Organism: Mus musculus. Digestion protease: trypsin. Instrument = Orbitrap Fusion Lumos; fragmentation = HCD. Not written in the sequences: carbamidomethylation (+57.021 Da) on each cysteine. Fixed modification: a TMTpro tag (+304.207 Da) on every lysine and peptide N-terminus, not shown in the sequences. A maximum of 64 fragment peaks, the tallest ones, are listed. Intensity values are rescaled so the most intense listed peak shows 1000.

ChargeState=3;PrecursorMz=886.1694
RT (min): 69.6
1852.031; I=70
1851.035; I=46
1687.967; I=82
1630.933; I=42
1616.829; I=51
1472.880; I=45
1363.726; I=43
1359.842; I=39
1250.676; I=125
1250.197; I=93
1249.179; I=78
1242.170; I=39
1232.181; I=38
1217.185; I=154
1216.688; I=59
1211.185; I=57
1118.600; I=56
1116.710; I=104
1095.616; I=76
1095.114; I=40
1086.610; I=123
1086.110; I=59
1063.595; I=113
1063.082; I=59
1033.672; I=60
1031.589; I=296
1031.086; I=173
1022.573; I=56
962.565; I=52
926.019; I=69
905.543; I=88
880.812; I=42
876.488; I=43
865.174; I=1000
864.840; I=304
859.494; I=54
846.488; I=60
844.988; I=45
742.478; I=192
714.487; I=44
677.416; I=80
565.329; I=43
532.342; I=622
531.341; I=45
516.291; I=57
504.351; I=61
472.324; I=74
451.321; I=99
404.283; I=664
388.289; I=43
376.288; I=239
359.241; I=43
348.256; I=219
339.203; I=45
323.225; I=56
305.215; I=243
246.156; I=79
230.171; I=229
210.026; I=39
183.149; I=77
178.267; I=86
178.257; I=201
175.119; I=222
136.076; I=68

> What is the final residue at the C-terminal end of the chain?
That is arginine (R).

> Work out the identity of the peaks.
y1 175.119, y2 246.156, y3 359.241, y4 472.324, y6 1033.672, y13 2+ 876.488, y16 2+ 1063.082, b1 404.283, b2 532.342, b4 742.478, b5 905.543, b6 962.565, b10 1363.726, y7-CH4SO 1116.710, y10-CH4SO 1472.880, y13-CH4SO 1687.967, y14-CH4SO 1851.035, y16-CH4SO 2+ 1031.086, y17-NH3 2+ 1118.600, a1 376.288, a2 504.351, a4 714.487, prec-CH4SO 3+ 864.840, int(QPI) 339.203, imm(Y) 136.076, whole tag 305.215, y16-CH4SO 2+ 13C 1031.589, y14-CH4SO 13C 1852.031

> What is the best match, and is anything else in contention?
{"VQPIYGGTNEIM[+15.9949]KELIAR": "very strong"}

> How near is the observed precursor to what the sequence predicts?
By calculation the m/z is 886.1711, which means an error of -1.9 ppm.

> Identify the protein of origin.
Long-chain specific acyl-CoA dehydrogenase, mitochondrial (Acadl, P51174), residues 407 to 424.

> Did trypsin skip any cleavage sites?
Cleavage was missed after K13, for a total of 1.

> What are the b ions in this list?
b1, b2, b4, b5, b6 and b10.